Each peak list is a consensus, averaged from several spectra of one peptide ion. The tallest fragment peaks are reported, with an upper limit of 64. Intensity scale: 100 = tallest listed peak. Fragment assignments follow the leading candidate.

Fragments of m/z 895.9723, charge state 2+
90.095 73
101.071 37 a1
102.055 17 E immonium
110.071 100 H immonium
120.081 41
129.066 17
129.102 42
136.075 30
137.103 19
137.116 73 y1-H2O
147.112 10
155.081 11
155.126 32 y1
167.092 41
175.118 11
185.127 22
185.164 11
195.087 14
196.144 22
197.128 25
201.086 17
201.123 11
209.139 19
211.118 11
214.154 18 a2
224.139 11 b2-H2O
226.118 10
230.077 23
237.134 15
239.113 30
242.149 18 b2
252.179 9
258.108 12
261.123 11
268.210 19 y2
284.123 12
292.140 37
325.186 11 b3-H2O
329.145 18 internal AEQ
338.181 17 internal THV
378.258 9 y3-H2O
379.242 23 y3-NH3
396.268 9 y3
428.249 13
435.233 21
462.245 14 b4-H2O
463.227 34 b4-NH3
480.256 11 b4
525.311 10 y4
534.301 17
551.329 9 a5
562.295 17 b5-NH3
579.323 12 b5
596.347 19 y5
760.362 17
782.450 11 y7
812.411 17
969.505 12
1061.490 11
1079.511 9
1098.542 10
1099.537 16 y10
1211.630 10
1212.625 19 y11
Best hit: QLTHVLSDDSVAEQLK[Label:13C(6)15N(2)] - secure
PTMs: a heavy SILAC label on K16
Calculated monoisotopic mass: 1789.9301 Da
Explained intensity: 44%
Backbone bonds with an ion: 10 of 15
Protein: Multiphosphoryl transfer protein (fruB, P69811)
Location: 112-127
Taxon: Escherichia coli
Stretches of unproven order: Q1-L2, T3-H4, S7-D9, S10-V11

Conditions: Organism(s): Escherichia coli. Fragmented using HCD.